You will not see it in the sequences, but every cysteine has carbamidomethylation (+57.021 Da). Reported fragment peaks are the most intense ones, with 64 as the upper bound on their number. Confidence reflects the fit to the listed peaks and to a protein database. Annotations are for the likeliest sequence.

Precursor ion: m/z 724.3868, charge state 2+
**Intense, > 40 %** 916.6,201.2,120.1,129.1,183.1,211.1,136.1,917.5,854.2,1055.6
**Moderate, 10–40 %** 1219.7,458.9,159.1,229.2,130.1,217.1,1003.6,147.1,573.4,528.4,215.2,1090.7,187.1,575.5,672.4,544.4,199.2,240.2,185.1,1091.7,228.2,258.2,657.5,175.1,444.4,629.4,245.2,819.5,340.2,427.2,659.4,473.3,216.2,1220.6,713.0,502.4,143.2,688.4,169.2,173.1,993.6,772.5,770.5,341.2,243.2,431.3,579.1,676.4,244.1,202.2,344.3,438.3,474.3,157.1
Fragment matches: 147.1 y1 +K; 444.4 y4 +ALL; 573.4 y5 +E; 672.4 y6 +V; 819.5 y7 +F; 916.6 y8 +P; 458.9 y8^2; 1003.6 y9 +S; 502.4 y9^2; 1090.7 y10 +S; 1219.7 y11 +E; 229.2 b2 +EV; 629.4 b6; 129.1 y1-H2O; 243.2 y2-NH3; 211.1 b2-H2O; 340.2 b3-H2O; 427.2 b4-H2O; 201.2 a2; 120.1 imm F; 917.5 y8 isotope; 1091.7 y10 isotope; 1220.6 y11 isotope
Rank 1: EVESSPFVEALLK (very strong, 99%)
Mods: none; Precursor mass error: -1.1 ppm; Explained intensity: 46%; Bonds covered: 9 of 12

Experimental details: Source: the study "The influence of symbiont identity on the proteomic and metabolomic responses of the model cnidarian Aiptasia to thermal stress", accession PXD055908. The analysed material came from Exaiptasia diaphana. Sample details: material: host tissue fraction (symbionts removed). Protease used: trypsin. Fragment spectra were generated by HCD and measured on Orbitrap Fusion Lumos. MS2 resolution: low (0.5 m/z tolerance).